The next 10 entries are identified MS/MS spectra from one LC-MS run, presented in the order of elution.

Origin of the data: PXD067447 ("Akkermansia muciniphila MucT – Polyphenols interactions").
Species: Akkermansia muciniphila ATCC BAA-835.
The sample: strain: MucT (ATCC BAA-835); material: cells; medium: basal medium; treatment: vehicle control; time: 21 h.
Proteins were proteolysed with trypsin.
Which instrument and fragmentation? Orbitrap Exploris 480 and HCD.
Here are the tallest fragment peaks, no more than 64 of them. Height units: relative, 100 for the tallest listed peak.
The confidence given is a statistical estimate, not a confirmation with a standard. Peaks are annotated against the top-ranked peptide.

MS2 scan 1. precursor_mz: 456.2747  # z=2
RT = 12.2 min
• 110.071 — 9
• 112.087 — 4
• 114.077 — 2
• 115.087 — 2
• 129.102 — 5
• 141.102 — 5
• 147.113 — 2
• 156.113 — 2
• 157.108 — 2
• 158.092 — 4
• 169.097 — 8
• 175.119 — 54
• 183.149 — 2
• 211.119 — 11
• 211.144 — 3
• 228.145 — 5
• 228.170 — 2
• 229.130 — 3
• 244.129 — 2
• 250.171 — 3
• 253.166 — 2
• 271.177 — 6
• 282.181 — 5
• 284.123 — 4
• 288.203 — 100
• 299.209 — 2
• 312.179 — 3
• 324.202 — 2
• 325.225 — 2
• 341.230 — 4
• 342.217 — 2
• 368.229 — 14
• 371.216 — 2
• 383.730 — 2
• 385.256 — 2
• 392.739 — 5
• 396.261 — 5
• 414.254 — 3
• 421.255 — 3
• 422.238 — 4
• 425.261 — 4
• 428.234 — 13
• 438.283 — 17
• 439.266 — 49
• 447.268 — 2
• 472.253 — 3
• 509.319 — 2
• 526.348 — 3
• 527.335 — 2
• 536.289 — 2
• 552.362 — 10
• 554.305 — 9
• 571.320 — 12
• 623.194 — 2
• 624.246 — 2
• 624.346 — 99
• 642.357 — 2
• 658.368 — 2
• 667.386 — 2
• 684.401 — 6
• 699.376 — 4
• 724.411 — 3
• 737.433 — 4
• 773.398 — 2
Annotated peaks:
| m/z | ion |
|---|---|
| 112.087 | imm R-NH3 |
| 141.102 | int PA-CO |
| 157.108 | y1-H2O |
| 158.092 | y1-NH3 |
| 169.097 | int PA |
| 175.119 | y1 |
| 183.149 | int IP-CO |
| 211.119 | b2-NH3 |
| 211.144 | int IP |
| 228.145 | b2 |
| 271.177 | y2-NH3 |
| 282.181 | int IPA |
| 284.123 | int PAD |
| 288.203 | y2 |
| 324.202 | b3-NH3 |
| 341.230 | b3 |
| 421.255 | b4-NH3 |
| 438.283 | b4 |
| 447.268 | prec-H2O++ |
| 509.319 | b5 |
| 571.320 | y5 |
| 624.346 | b6 |
| 684.401 | y6 |
| 737.433 | b7 |
Peptide call: ARIPADIR (confident, 99%)
Mass error: -0.0 ppm
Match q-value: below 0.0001
Protein match: Uncharacterized protein (Amuc_2075, B2UPB3)
Location: 97-104
Probable co-eluting peptide: RKEIDGLEIHR (3+), giving y2 312.179, y3 425.261, y4 554.305, b5 642.357, y5 667.386, b6 699.376, y6 724.411

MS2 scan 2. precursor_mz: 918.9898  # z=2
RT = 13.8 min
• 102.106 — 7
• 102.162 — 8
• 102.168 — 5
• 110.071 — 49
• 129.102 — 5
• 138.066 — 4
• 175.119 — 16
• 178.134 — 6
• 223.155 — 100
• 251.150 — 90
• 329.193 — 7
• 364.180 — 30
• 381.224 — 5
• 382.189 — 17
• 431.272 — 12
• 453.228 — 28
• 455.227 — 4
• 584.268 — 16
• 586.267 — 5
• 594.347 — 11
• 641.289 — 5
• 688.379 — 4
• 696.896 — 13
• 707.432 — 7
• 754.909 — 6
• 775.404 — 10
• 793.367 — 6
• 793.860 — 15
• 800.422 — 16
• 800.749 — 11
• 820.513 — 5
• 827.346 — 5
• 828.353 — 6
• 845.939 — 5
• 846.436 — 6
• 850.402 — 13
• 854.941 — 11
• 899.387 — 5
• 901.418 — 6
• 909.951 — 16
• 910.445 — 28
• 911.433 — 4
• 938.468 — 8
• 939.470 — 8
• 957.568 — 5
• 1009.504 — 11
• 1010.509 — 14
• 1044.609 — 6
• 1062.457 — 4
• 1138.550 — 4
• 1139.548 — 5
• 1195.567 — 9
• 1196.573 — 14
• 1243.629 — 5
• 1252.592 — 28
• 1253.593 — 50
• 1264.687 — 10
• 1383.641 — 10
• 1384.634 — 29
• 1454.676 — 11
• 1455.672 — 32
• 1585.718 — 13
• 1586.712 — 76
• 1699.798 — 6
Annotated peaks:
| m/z | ion |
|---|---|
| 110.071 | imm H |
| 129.102 | y1-H2O |
| 381.224 | y3 |
| 594.347 | y5 |
| 688.379 | y12-NH3++ |
| 696.896 | y12++ |
| 707.432 | y6 |
| 793.367 | b7 |
| 820.513 | y7 |
| 845.939 | b15++ |
| 846.436 | b15++ M+1 |
| 957.568 | y8 |
| 1044.609 | y9 |
| 1243.629 | b11 |
| 1264.687 | y11 |
Peptide call: SLEDKGYSHLIGRPHK (fairly confident, 90%)
Mass error: +0.4 ppm
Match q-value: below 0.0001
Protein match: GDP-L-fucose synthase (fcl, B2URI8)
Location: 23-38
Probable co-eluting peptide: HIMAMGGEAYSQEGAKR (2+), giving y1 175.119, b2 251.150, b3 382.189, y4 431.272, b4 453.228, b5 584.268, b6 641.289, y7 775.404, b8 827.346, y8 938.468, y9 1009.504, y10 1138.550, y11 1195.567, y12 1252.592, y14 1454.676

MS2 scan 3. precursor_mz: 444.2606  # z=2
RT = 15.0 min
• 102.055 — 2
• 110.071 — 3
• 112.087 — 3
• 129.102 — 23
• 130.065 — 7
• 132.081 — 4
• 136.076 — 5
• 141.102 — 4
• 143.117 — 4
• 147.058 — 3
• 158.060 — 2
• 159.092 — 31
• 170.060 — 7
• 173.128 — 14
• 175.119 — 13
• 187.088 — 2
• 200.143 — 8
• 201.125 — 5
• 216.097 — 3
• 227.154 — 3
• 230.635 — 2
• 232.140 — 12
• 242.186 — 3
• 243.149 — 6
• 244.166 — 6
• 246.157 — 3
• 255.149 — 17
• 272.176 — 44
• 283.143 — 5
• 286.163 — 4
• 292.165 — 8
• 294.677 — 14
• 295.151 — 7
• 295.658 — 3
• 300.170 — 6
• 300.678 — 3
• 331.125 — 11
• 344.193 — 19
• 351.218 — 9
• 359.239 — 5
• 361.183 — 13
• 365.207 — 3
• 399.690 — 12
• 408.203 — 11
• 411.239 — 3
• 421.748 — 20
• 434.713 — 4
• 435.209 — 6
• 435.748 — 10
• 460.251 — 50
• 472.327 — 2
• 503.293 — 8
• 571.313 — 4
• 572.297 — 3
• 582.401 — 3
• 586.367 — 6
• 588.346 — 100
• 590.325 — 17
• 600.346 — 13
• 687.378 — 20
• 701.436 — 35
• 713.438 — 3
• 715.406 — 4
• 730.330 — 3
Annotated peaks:
| m/z | ion |
|---|---|
| 102.055 | imm E |
| 112.087 | imm R-NH3 |
| 159.092 | imm W |
| 175.119 | y1 |
| 232.140 | y2 |
| 242.186 | int LK |
| 272.176 | a2 |
| 286.163 | y5-NH3++ |
| 294.677 | y5++ |
| 300.170 | b2 |
| 351.218 | y6++ |
| 361.183 | y3 |
| 411.239 | b3-NH3 |
| 435.748 | prec-NH3++ |
| 460.251 | y4 |
| 588.346 | y5 |
| 701.436 | y6 |
Peptide call: WLKVEGR (confident, 99%)
Mass error: +4.7 ppm
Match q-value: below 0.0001
Protein match: NADPH-dependent 7-cyano-7-deazaguanine reductase (queF, B2UN89)
Location: 108-114
Probable co-eluting peptide: ACENIIAR (2+), giving y2 246.157, y3 359.239, y4 472.327, y5 586.367, y6 715.406

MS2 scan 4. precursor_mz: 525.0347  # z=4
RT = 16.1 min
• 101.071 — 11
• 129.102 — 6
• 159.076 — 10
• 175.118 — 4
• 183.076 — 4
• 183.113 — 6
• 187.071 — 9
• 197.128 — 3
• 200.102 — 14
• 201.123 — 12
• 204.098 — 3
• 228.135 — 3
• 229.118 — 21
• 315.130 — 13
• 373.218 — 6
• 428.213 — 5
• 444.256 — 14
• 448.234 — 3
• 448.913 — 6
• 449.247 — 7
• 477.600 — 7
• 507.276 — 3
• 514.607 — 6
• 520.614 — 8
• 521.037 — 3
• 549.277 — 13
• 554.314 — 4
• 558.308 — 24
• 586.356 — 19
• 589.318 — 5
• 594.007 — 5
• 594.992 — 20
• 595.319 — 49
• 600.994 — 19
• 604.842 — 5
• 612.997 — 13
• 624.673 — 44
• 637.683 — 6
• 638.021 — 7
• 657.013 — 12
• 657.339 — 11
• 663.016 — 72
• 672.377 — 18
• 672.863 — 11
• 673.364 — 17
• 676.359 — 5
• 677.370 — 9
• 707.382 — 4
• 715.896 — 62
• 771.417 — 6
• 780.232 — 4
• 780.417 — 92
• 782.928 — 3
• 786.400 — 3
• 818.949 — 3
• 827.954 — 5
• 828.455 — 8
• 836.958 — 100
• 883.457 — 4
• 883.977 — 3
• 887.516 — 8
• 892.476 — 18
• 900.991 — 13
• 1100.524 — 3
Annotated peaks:
| m/z | ion |
|---|---|
| 159.076 | a2 |
| 175.118 | y1 |
| 187.071 | b2 |
| 373.218 | y3 |
| 444.256 | y4 |
| 507.276 | y18++++ |
| 554.314 | y10++ |
| 594.007 | y16+++ |
| 604.842 | y11++ |
| 637.683 | y17+++ |
| 638.021 | y17+++ M+1 |
| 677.370 | y6-NH3 |
Peptide call: ADMSKLDKTGLKDHLAPTR (fairly confident, 90%)
Mass error: +2.3 ppm
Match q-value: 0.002
Protein match: Fe-S metabolism associated SufE (Amuc_1753, B2UML5)
Location: 99-117

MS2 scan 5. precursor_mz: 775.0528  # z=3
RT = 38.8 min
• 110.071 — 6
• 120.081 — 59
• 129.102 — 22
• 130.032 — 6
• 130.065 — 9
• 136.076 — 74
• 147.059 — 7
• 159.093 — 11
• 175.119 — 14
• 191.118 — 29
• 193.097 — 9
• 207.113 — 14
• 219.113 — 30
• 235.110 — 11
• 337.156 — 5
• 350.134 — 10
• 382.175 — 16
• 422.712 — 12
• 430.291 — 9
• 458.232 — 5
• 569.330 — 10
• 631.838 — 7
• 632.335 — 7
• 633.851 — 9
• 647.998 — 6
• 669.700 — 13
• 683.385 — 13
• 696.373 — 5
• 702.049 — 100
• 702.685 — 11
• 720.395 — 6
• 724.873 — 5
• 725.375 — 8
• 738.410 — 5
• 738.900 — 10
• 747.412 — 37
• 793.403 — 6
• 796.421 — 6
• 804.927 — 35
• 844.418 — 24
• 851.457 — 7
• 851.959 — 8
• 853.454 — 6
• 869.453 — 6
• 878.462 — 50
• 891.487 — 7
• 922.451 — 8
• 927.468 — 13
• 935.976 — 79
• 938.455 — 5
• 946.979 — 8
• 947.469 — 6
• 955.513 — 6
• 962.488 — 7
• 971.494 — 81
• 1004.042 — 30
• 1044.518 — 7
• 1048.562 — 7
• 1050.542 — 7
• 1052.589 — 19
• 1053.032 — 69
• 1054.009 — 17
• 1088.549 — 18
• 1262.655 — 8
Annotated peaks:
| m/z | ion |
|---|---|
| 110.071 | imm H |
| 120.081 | imm F |
| 136.076 | imm Y |
| 175.119 | y1 |
| 191.118 | a2 |
| 207.113 | int AY-CO |
| 219.113 | b2 |
| 235.110 | int AY |
| 350.134 | int YAD |
| 382.175 | b3 |
| 430.291 | y3 |
| 569.330 | y10++ |
| 633.851 | y11++ |
| 647.998 | y17+++ |
| 683.385 | y12++ |
| 738.410 | y13-H2O++ |
| 738.900 | y13-NH3++ |
| 747.412 | y13++ |
| 796.421 | y14-NH3++ |
| 804.927 | y14++ |
| 869.453 | y15-H2O++ |
| 878.462 | y15++ |
| 927.468 | y16-NH3++ |
| 935.976 | y16++ |
| 962.488 | y17-H2O++ |
| 971.494 | y17++ |
| 1044.518 | y18-NH3++ |
| 1053.032 | y18++ |
| 1088.549 | y19++ |
Peptide call: FAYADFDQVEHALVTADRVR (confident, 99%)
Mass error: -1.2 ppm
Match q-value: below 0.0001
Protein match: L-glutamate gamma-semialdehyde dehydrogenase (Amuc_2066, B2UPA5)
Location: 561-580

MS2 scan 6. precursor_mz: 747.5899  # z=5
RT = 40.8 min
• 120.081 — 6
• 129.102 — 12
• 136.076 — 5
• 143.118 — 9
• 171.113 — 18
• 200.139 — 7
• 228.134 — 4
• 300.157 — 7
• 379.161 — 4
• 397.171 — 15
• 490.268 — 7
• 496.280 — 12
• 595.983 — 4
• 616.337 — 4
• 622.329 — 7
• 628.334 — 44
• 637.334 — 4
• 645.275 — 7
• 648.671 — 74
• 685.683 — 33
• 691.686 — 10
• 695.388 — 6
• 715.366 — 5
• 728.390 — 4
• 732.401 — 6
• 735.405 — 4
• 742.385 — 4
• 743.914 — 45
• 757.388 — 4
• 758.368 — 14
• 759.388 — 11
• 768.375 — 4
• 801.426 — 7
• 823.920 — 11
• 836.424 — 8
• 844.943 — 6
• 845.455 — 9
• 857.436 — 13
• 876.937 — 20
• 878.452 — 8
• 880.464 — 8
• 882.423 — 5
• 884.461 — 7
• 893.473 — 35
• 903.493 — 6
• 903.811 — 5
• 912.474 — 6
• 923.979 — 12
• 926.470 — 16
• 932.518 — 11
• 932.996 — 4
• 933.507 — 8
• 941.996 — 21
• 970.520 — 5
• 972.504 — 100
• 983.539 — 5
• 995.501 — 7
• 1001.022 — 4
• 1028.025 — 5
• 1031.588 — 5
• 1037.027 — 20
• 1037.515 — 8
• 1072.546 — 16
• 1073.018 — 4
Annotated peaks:
| m/z | ion |
|---|---|
| 120.081 | imm F |
| 129.102 | y1-H2O |
| 397.171 | int PPSD |
| 490.268 | int KFDV |
| 496.280 | y14+++ |
| 595.983 | y17+++ |
| 628.334 | y18+++ |
| 695.388 | y13++ |
| 715.366 | y6-NH3 |
| 732.401 | y6 |
| 735.405 | y14-NH3++ |
| 743.914 | y14++ |
| 758.368 | b7 |
| 801.426 | y15++ |
| 836.424 | y16-NH3++ |
| 844.943 | y16++ |
| 857.436 | b8 |
| 876.937 | b15++ |
| 884.461 | y17-H2O++ |
| 893.473 | y17++ |
| 926.470 | b16++ |
| 932.518 | y8 |
| 932.996 | y18-H2O++ |
| 941.996 | y18++ |
| 970.520 | b9 |
| 1031.588 | y9 |
Peptide call: SGKEQDIVLNMFKFDVPPSDPGTSLVSLSDRNLK (fairly confident, 90%)
Mass error: +2.6 ppm
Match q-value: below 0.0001
Protein match: Hyalurononglucosaminidase (Amuc_0052, B2ULA9)
Location: 831-864

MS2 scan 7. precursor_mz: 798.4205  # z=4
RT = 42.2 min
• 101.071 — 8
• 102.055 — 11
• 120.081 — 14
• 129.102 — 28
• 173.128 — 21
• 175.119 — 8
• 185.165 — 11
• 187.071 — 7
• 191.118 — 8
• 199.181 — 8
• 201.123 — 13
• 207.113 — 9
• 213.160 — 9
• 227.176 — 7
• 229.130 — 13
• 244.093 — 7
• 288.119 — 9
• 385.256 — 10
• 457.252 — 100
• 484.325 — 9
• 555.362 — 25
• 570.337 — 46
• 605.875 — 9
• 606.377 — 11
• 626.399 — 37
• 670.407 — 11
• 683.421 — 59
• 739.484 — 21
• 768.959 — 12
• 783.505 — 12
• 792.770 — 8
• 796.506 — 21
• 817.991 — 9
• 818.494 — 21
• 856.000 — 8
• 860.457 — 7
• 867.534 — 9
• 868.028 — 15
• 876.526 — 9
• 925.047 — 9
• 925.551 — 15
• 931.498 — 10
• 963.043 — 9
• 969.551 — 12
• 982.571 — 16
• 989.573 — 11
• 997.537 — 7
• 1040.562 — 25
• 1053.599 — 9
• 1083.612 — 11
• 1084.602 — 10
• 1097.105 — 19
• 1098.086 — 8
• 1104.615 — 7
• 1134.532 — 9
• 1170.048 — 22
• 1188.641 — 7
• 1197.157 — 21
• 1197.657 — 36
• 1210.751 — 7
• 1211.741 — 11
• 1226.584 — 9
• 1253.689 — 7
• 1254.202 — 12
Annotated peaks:
| m/z | ion |
|---|---|
| 101.071 | imm Q |
| 102.055 | imm E |
| 120.081 | imm F |
| 185.165 | a2 |
| 213.160 | b2 |
| 385.256 | y3 |
| 484.325 | y4 |
| 555.362 | y5 |
| 626.399 | y6 |
| 739.484 | y7 |
| 1134.532 | b20++ |
| 1170.048 | b21++ |
| 1226.584 | b22++ |
Peptide call: IVEYGEADKVFSSPSHEYTQALLAAVPRL (fairly confident, 90%)
Mass error: +5.7 ppm
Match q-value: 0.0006
Protein match: ABC transporter related (Amuc_0672, B2UPX4)
Location: 233-261
Probable co-eluting peptide: KLSDILLGEKIPLDVVNEQTGEIIIPANR (4+), giving y1 175.119, y4 457.252, y5 570.337, y6 683.421, y7 796.506, y8 925.551, y9 982.571, y10 1083.612

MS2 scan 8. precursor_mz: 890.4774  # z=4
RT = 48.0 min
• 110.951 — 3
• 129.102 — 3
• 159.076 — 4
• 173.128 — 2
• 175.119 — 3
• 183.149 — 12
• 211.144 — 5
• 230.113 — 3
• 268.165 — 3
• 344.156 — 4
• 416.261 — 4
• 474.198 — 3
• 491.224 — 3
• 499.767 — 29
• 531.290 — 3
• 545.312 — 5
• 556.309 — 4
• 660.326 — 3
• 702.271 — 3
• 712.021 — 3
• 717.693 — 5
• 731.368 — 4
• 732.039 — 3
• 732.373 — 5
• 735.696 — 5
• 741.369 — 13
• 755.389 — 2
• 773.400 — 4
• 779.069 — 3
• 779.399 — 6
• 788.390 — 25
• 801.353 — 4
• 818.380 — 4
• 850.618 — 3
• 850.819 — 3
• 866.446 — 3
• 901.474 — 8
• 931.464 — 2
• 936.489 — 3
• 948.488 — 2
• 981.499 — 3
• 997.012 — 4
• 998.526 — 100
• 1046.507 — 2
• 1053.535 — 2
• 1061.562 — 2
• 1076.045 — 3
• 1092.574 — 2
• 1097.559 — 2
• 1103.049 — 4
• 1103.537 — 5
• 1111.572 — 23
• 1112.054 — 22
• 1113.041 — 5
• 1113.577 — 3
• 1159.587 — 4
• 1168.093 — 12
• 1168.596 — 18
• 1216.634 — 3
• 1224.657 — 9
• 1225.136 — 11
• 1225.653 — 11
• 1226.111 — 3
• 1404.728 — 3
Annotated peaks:
| m/z | ion |
|---|---|
| 159.076 | b2 |
| 175.119 | y1 |
| 183.149 | int IP-CO |
| 211.144 | int IP |
| 230.113 | b3 |
| 268.165 | int PIG |
| 344.156 | b4 |
| 416.261 | y3 |
| 474.198 | b5-NH3 |
| 491.224 | b5 |
| 499.767 | y9++ |
| 531.290 | y4 |
| 556.309 | y10++ |
| 660.326 | y5 |
| 717.693 | b21+++ |
| 731.368 | y6 |
| 741.369 | b22+++ |
| 779.069 | b23+++ |
| 779.399 | b23+++ M+1 |
| 788.390 | y7 |
| 801.353 | b8-NH3 |
| 818.380 | b8 |
| 901.474 | y8 |
| 931.464 | b9 |
| 981.499 | y9-NH3 |
| 998.526 | y9 |
| 1159.587 | b23-NH3++ |
| 1168.093 | b23++ |
| 1168.596 | b23++ M+1 |
Peptide call: TGANFNNVLDDIHNKLGANAAAILIPIGAEDQLR (confident, 99%)
Mass error: +6.0 ppm
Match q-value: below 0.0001
Protein match: Elongation factor G (fusA, B2UMU2)
Location: 161-194

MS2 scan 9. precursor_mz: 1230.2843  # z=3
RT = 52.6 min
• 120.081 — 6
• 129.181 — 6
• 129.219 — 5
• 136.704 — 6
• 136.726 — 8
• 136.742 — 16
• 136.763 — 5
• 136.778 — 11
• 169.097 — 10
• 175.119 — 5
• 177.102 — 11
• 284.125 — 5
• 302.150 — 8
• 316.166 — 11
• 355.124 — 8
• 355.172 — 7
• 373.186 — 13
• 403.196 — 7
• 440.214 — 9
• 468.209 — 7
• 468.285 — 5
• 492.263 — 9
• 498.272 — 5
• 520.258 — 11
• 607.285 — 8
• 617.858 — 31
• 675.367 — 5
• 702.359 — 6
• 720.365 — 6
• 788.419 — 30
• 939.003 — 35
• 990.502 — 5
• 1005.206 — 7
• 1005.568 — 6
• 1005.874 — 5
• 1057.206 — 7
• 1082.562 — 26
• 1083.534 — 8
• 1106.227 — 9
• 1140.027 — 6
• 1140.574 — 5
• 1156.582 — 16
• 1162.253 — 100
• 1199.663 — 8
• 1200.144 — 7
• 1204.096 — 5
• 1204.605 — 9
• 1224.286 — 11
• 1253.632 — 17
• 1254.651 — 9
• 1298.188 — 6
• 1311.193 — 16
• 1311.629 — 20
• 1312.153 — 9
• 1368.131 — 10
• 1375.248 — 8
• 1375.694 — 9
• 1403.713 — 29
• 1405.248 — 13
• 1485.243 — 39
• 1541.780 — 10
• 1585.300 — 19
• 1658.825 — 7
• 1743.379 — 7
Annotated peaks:
| m/z | ion |
|---|---|
| 120.081 | imm F |
| 169.097 | int PA |
| 175.119 | y1 |
| 177.102 | a2 |
| 302.150 | b3 |
| 316.166 | int FPA |
| 355.172 | b4-H2O |
| 373.186 | b4 |
| 403.196 | int PAFS |
| 468.285 | y7++ |
| 492.263 | a5 |
| 520.258 | b5 |
| 607.285 | b6 |
| 617.858 | y10++ |
| 675.367 | y11++ |
| 702.359 | b7-H2O |
| 720.365 | b7 |
| 788.419 | y13++ |
| 939.003 | y16++ |
| 1082.562 | y19++ |
| 1162.253 | y31+++ |
| 1204.096 | y21++ |
| 1204.605 | y21++ M+1 |
| 1224.286 | prec-H2O+++ |
| 1253.632 | y22++ |
| 1403.713 | y25++ |
| 1485.243 | y26++ |
| 1541.780 | y27++ |
| 1585.300 | y28++ |
| 1658.825 | y29++ |
Peptide call: GFPAFSIYGKDVQDATDTSIPEDVAEKILRFCR (fairly confident, 90%)
Mass error: +1.8 ppm
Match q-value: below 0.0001
Protein match: L-fucose isomerase (fucI, B2UN39)
Location: 131-163

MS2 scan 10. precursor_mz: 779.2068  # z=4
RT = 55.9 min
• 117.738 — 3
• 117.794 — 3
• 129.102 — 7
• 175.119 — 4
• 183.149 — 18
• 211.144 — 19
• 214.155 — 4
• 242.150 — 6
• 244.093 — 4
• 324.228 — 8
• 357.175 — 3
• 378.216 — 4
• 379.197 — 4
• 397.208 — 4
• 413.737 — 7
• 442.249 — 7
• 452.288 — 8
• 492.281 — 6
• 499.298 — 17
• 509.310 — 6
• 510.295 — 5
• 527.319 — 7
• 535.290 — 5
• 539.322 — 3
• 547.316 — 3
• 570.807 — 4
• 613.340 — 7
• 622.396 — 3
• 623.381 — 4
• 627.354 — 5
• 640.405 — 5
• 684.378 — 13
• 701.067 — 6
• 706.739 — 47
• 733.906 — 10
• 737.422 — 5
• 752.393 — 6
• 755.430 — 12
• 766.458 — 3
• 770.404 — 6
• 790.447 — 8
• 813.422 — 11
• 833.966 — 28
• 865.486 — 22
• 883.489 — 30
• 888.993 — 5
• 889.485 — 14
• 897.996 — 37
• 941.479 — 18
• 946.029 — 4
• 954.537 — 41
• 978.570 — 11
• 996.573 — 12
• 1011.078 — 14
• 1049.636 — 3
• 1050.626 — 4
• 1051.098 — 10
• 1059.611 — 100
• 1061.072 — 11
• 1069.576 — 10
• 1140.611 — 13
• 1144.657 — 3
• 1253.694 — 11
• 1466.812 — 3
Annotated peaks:
| m/z | ion |
|---|---|
| 175.119 | y1 |
| 183.149 | int LP-CO |
| 211.144 | int LP |
| 214.155 | a2 |
| 242.150 | b2 |
| 244.093 | int DAG |
| 324.228 | int LPL |
| 357.175 | int IDAG |
| 397.208 | b4-NH3 |
| 452.288 | int PLLQ |
| 499.298 | y4 |
| 509.310 | b5-H2O |
| 510.295 | b5-NH3 |
| 527.319 | b5 |
| 535.290 | y9++ |
| 539.322 | int PLLQS |
| 570.807 | y10++ |
| 613.340 | y5 |
| 622.396 | b6-H2O |
| 623.381 | b6-NH3 |
| 627.354 | y11++ |
| 640.405 | b6 |
| 684.378 | y6 |
| 706.739 | y19+++ |
| 733.906 | y13++ |
| 737.422 | b7-H2O |
| 755.430 | b7 |
| 790.447 | y14++ |
| 813.422 | y7 |
| 833.966 | y15++ |
| 865.486 | b9-H2O |
| 883.489 | b9 |
| 888.993 | y16-H2O++ |
| 889.485 | y16-NH3++ |
| 897.996 | y16++ |
| 941.479 | y8 |
| 946.029 | y17-NH3++ |
| 954.537 | y17++ |
| 978.570 | b10-H2O |
| 996.573 | b10 |
| 1011.078 | y18++ |
| 1051.098 | y19-NH3++ |
| 1059.611 | y19++ |
| 1069.576 | y9 |
| 1140.611 | y10 |
| 1144.657 | y21++ |
| 1253.694 | y11 |
| 1466.812 | y13 |
Peptide call: QLATLIDAGLPLLQSLNVLAKQEANPNLR (fairly confident, 90%)
Mass error: +12.0 ppm
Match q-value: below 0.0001
Protein match: Type II secretion system protein (Amuc_1584, B2ULL7)
Location: 85-113